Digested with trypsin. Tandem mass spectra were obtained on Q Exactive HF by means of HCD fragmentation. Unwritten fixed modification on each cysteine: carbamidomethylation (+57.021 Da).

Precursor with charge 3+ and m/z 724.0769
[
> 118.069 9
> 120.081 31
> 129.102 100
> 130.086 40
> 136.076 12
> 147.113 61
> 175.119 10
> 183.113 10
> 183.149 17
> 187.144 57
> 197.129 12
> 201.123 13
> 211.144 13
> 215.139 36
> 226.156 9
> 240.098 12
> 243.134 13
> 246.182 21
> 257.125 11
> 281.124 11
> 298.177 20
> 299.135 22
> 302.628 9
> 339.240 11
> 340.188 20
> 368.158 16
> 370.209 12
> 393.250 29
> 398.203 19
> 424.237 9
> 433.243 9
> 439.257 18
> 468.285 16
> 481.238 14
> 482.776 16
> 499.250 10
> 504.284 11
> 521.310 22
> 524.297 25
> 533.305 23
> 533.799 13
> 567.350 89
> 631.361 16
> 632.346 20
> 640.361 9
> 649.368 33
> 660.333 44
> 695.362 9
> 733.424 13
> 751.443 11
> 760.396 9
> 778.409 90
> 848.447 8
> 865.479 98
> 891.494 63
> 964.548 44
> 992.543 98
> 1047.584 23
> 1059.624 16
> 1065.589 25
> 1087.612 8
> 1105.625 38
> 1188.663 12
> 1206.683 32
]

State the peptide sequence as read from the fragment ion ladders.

The precursor ion (m/z 724.0769, charge 3+) has a neutral mass of 2169.209 Da.

In the y series, reading runs from the C-terminus and begins at water plus a proton (19.018):
y1 147.113: +128.095 = K
y2 246.182: +99.069 = V
y3 393.250: +147.068 = F
y4 521.310: +128.060 = Q
y5 649.368: +128.058 = Q
y6 778.409: +129.041 = E
y7 891.494: +113.085 = L/I
y8 992.543: +101.049 = T
y9 1105.625: +113.082 = L/I
y10 1206.683: +101.058 = T
Last y -> MH+ (whole peptide): 963.53 = a stretch of undetermined residues

From a start of one proton (1.007), the b ions read from the N-terminal end:
b2 226.156: +225.149 = maybe K + P; order not shown
b3 339.240: +113.084 = L/I
b4 468.285: +129.045 = E
b5 567.350: +99.065 = V
b7 751.443: +184.093 = maybe P + S; order not shown
b8 865.479: +114.036 = N
b9 964.548: +99.069 = V
b10 1065.589: +101.041 = T

Putting the steps together: [225.149 Da]LEV[184.093 Da]NVTLTLEQQFVK. This is not a full sequence. Each L may be isoleucine.

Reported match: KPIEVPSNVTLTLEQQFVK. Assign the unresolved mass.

225.149: KP, 225.148 by calculation
184.093: PS, 184.085 by calculation
Peptide mass: 2169.205 Da (calculated).

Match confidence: high, 99%
Explained peaks: {"y1+": 147.113, "y2+": 246.182, "y3+": 393.250, "y3++": 197.129, "y4+": 521.310, "y5+": 649.368, "y6+": 778.409, "y7+": 891.494, "y8+": 992.543, "y9+": 1105.625, "y10+": 1206.683, "b2+": 226.156, "b3+": 339.240, "b4+": 468.285, "b5+": 567.350, "b7+": 751.443, "b8+": 865.479, "b8++": 433.243, "b9+": 964.548, "b9++": 482.776, "b10+": 1065.589, "b10++": 533.305, "b12++": 640.361, "y1-H2O+": 129.102, "y1-NH3+": 130.086, "y4-NH3+": 504.284, "y5-NH3+": 632.346, "y6-H2O+": 760.396, "y9-H2O+": 1087.612, "y10-H2O+": 1188.663, "b7-H2O+": 733.424, "b8-NH3+": 848.447, "b8-H2O++": 424.237, "b10-H2O+": 1047.584, "b10-H2O++": 524.297, "b12-H2O++": 631.361, "VT-H2O internal": 183.113, "PI-CO internal": 183.149, "TL-CO internal": 187.144, "VT internal": 201.123, "PI internal": 211.144, "TL internal": 215.139, "IE internal": 243.134, "QQ internal": 257.125, "PSN-H2O internal": 281.124, "PSN internal": 299.135, "PIE internal": 340.188, "VPSN internal": 398.203, "PIEV internal": 439.257, "LEQQ internal": 499.250, "F immonium": 120.081}